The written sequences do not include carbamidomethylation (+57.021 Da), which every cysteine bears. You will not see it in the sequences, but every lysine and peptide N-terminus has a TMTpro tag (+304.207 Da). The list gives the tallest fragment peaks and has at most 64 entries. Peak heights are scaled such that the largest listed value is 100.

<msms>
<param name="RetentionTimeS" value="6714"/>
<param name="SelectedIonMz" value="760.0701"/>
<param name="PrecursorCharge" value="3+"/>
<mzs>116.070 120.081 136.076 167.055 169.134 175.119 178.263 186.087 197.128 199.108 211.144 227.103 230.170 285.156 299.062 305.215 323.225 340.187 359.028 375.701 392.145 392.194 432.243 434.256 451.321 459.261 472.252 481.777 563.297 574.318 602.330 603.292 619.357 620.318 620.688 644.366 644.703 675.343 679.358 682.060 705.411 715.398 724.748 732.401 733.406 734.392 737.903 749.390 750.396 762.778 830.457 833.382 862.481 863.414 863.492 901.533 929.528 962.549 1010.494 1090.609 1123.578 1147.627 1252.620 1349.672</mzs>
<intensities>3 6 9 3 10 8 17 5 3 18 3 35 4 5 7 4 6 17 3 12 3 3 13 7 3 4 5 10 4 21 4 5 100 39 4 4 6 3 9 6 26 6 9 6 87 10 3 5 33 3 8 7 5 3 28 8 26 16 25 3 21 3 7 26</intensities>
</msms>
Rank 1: EEGLPVPELFEDPLFSR
Estimated confidence: secure
Mods: only the fixed ones
Formula: C99[13C]7H161N21[15N]2O32
Calculated mass: 2277.1854 Da
Matched intensity: 63%
From protein: Peroxisomal carnitine O-octanoyltransferase (Crot, Q9DC50)
Protein positions: 516-532
Neutral mass: 2277.188 Da
Fragment assignments:
y5 619.36
b4 733.41
b3 620.32
internal-PE 227.10
a4 705.41
b6 929.53
y11 1349.67
y8 1010.49
y9 1123.58
internal-PE-CO 199.11
internal-PEL 340.19
internal-PV-CO 169.13
a6 901.53
b5 830.46
y1 175.12
b1 434.26
y10 1252.62
b4-H2O 715.40
Imm-F 120.08
b2 563.30
y5-NH3 602.33
cleaved tag 305.22
internal-LP 211.14
internal-PV 197.13
y3-NH3 392.19
y11^2 675.34
internal-FED 392.15

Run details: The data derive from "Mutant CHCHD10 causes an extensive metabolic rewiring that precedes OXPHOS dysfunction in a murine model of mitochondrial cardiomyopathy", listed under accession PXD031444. Sample origin: Mus musculus. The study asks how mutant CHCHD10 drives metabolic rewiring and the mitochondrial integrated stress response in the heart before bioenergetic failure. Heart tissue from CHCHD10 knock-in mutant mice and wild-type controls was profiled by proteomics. Recorded for this sample: material: heart. The digest was prepared with trypsin. The instrument was Orbitrap Fusion Lumos, and the fragmentation method was HCD.